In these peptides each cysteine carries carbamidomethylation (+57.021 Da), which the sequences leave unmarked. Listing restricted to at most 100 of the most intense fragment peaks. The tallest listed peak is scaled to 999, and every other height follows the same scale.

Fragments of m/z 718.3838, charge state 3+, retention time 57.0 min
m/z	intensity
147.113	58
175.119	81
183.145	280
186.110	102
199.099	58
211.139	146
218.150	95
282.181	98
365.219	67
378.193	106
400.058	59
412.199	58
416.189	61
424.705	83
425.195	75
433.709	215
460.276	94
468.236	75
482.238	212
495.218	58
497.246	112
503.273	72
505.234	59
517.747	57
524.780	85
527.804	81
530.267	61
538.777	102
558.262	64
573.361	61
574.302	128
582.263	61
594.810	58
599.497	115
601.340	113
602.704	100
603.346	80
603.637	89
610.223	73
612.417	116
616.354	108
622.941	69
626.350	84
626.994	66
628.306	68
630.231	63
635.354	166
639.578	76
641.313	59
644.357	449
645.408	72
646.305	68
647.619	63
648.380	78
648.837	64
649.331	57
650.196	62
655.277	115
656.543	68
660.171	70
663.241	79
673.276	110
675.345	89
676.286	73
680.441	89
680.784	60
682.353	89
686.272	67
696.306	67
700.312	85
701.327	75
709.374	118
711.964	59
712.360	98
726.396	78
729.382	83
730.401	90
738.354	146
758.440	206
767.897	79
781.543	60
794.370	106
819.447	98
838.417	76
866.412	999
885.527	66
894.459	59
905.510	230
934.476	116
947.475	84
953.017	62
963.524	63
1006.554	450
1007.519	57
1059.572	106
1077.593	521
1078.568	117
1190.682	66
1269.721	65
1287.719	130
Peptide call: GPARDPSGQPLATFNAIELAK (very strong)
Monoisotopic mass: 2152.1277 Da | Protein: Dihydrolipoamide acetyltransferase component of pyruvate dehydrogenase complex (PDHE2, S8GMY7) | Residues the ladder does not order: G1-D5, P6-G8, N15-A16, E18-L19
Assigned peaks:
866.41 b9
1077.59 y10
1006.55 y9
905.51 y8
433.71 b9^2
482.24 b10^2
758.44 y7
738.35 b8
1287.72 y12
574.30 b12^2
497.25 b5
538.78 b11^2
282.18 PLA internal
218.15 y2
460.28 y4
424.71 b9-18^2
838.42 a9
425.20 b9-17^2
1190.68 y11
1269.72 y12-18
530.27 b11-17^2
573.36 y5
147.11 y1

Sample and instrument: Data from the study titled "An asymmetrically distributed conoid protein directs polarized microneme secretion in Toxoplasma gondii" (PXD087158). The biological source of the sample is Toxoplasma gondii ME49. Sample details: extract: streptavidin enrichment of biotinylated proteins, in-gel tryptic digest. The digestion used trypsin.